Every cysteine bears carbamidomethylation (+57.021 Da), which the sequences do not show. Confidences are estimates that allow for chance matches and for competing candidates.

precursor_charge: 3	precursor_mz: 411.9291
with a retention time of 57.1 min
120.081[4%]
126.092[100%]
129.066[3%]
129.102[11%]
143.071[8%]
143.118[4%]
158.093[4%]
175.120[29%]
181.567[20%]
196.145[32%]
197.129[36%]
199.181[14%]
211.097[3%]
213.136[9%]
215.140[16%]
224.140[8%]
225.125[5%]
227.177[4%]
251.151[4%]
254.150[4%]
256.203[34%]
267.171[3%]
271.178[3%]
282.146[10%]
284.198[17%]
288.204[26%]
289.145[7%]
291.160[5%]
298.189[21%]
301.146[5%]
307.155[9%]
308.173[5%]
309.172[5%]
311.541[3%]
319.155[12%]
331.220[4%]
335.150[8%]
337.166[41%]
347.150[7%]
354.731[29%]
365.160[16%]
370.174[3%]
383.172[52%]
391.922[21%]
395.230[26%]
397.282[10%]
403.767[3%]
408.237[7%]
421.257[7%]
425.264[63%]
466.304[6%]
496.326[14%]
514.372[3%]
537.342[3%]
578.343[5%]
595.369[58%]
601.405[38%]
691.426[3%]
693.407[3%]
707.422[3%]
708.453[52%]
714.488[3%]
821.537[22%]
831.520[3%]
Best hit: ELK[Acetyl]LLK[Acetyl]HLR, very likely
Modifications: acetylation on K3 and acetylation on K6; Precursor mass error: +4.0 ppm; Share of listed intensity explained: 52%; Bond coverage: 7 of 8; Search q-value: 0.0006; Precursor neutral mass: 1232.765 Da
Fragment annotation:
120.081[4%] (none)
126.092[100%] (Imm-K(ac)-NH3)
129.066[3%] (none)
129.102[11%] (none)
143.071[8%] (none)
143.118[4%] (Imm-K(ac))
158.093[4%] (y1-NH3)
175.120[29%] (y1)
181.567[20%] (none)
196.145[32%] (none)
197.129[36%] (none)
199.181[14%] (none)
211.097[3%] (none)
213.136[9%] (y3^2)
215.140[16%] (a2)
224.140[8%] (none)
225.125[5%] (b2-H2O)
227.177[4%] (none)
251.151[4%] (none)
254.150[4%] (none)
256.203[34%] (none)
267.171[3%] (none)
271.178[3%] (y2-NH3)
282.146[10%] (none)
284.198[17%] (none)
288.204[26%] (y2)
289.145[7%] (none)
291.160[5%] (none)
298.189[21%] (y4^2)
301.146[5%] (none)
307.155[9%] (none)
308.173[5%] (none)
309.172[5%] (none)
311.541[3%] (none)
319.155[12%] (none)
331.220[4%] (y7^3)
335.150[8%] (none)
337.166[41%] (none)
347.150[7%] (none)
354.731[29%] (y5^2)
365.160[16%] (none)
370.174[3%] (none)
383.172[52%] (none)
391.922[21%] (none)
395.230[26%] (b3-H2O)
397.282[10%] (LK[Acetyl]L internal)
403.767[3%] (none)
408.237[7%] (y3-NH3)
421.257[7%] (LK[Acetyl]H internal)
425.264[63%] (y3)
466.304[6%] (none)
496.326[14%] (y7^2)
514.372[3%] (none)
537.342[3%] (none)
578.343[5%] (y4-NH3)
595.369[58%] (y4)
601.405[38%] (none)
691.426[3%] (y5-NH3)
693.407[3%] (none)
707.422[3%] (none)
708.453[52%] (y5)
714.488[3%] (none)
821.537[22%] (y6)
831.520[3%] (none)

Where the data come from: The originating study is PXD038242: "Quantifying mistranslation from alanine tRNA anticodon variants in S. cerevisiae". The analysed material came from Saccharomyces cerevisiae. Sample details: material: cells; medium: medium lacking leucine and uracil. The sample was digested using trypsin. Measured on Orbitrap Eclipse (HCD).